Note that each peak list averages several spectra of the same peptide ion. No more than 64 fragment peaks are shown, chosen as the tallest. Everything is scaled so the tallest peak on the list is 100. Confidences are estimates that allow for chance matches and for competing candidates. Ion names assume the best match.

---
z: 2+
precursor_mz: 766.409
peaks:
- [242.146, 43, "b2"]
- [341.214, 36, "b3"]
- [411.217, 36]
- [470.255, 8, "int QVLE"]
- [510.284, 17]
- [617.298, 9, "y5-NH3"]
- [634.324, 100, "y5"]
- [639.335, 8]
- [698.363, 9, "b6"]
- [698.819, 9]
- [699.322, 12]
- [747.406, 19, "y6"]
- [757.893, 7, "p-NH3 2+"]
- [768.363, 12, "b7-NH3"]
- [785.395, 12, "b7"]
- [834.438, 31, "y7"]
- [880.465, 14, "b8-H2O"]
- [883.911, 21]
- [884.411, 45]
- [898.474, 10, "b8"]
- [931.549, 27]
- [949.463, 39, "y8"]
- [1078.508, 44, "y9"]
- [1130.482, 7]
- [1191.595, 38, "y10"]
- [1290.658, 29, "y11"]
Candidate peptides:
1. LQVLEDSIPSFQR | almost certain
PTMs: none
Elemental formula: C68H110N18O22
Monoisotopic mass: 1530.8042 Da
Bonds covered: 7 of 12
Stretches of unproven order: L1-Q2, P9-R13

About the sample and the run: Sample organism: Zea mays. MS2 fragmentation method: CID.